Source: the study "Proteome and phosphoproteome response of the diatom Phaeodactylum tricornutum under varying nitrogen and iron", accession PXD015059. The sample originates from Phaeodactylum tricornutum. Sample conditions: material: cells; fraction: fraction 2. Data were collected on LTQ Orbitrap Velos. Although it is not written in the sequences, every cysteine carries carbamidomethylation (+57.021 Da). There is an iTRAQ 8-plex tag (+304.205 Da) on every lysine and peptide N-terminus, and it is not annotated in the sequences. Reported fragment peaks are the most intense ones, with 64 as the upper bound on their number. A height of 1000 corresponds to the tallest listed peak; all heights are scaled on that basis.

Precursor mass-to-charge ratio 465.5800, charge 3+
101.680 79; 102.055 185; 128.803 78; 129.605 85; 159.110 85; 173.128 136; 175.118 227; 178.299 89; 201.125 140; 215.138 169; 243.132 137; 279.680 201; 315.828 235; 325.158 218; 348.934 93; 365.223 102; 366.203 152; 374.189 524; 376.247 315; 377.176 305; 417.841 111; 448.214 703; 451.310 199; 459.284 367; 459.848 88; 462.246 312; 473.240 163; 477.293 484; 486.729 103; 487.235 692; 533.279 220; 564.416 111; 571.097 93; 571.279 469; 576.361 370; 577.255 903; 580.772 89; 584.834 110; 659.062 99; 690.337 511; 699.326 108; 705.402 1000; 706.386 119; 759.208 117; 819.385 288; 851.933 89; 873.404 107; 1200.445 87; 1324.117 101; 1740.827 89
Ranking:
#1 ATVELEASDR - highly likely
Mods: only the fixed ones
Theoretical neutral mass: 1393.7356 Da
Mass error: -12.5 ppm
Matched intensity: 53%
Neutral mass: 1393.718 Da
Fragment assignments: b4 = 705.402, y5 = 577.255, y4 = 448.214, y6 = 690.337, b2 = 477.293, b3 = 576.361, b2-H2O = 459.284, b1 = 376.247, y3 = 377.176, y7 = 819.385, y1 = 175.118, immonium E = 102.055, internal EL-CO = 215.138, internal TV = 201.125, internal EL = 243.132, internal TV-CO = 173.128